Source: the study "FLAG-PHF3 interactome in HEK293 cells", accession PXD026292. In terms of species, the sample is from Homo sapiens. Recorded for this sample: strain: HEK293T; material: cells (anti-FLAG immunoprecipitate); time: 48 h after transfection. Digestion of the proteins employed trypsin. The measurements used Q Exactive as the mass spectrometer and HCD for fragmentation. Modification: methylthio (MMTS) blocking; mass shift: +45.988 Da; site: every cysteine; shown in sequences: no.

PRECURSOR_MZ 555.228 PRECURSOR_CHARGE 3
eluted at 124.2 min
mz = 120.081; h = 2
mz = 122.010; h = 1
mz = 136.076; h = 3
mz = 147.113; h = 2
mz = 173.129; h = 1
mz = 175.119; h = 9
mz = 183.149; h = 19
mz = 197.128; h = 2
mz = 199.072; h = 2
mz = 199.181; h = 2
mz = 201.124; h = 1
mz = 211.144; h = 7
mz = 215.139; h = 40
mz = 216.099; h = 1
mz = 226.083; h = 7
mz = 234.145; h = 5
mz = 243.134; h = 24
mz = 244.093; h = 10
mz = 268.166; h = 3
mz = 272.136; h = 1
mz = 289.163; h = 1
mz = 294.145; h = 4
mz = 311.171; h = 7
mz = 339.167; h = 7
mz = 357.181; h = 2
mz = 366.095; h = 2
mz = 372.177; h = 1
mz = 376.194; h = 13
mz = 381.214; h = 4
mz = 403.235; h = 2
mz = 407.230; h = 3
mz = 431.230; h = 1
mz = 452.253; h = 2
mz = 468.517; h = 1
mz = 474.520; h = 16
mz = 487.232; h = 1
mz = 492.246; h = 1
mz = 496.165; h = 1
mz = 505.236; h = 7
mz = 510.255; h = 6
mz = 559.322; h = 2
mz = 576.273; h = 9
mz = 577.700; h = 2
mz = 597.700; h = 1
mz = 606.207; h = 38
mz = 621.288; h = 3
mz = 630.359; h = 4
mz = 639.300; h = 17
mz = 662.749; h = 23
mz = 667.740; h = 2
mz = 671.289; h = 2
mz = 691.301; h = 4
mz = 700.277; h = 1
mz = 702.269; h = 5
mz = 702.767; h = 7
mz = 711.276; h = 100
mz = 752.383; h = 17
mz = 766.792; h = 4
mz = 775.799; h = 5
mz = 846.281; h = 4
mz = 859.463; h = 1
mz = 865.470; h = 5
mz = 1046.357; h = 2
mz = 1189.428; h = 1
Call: IEPLGYCEDAESNR and a sodium ion in place of a proton (+21.982 Da), position not fixed by the fragments
P(correct): 90%
Protein: PHD finger protein 3 (PHF3, Q92576)
Assigned peaks: immonium Y at 136.076 | y1 at 175.119 | int(PL-CO) at 183.149 | int(PL) at 211.144 | a2 at 215.139 | b2 at 243.134 | int(PLG) at 268.166 | y2-NH3 at 272.136 | y2 at 289.163 | y3 at 376.194 | int(PLGY) at 431.230 | y12³⁺ at 474.520 | y8²⁺ at 496.165 | y4 at 505.236 | y5 at 576.273 | y9²⁺ at 577.700 | y10-NH3²⁺ at 597.700 | y10²⁺ at 606.207 | y11²⁺ at 662.749 | y6 at 691.301 | y12-H2O²⁺ at 702.269 | y12-NH3²⁺ at 702.767 | y12²⁺ at 711.276 | y13-H2O²⁺ at 766.792 | y13²⁺ at 775.799